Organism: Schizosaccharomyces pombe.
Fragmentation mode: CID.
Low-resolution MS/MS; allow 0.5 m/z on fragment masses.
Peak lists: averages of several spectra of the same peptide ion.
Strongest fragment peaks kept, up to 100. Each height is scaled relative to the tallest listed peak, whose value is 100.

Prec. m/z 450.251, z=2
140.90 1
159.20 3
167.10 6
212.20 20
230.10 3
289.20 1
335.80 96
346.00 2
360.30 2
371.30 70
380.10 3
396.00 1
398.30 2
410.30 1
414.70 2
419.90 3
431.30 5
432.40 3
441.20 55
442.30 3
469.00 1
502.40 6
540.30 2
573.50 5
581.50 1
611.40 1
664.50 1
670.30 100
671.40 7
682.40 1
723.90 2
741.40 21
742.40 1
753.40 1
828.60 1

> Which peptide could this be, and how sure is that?
- ASAPAAAAAAK (0.99)

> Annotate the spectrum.
y_4 360.30 | y_5 431.30 | y_6 502.40 | y_7 573.50 | y_8 670.30 | y_8^2 335.80 | y_9 741.40 | y_9^2 371.30 | y_10^2 414.70 | b_2 159.20 | b_3 230.10 | b_9 682.40 | b_3-18 212.20 | b_5-18 380.10 | precursor-18^2 441.20 | y_8 isotope 671.40 | y_9 isotope 742.40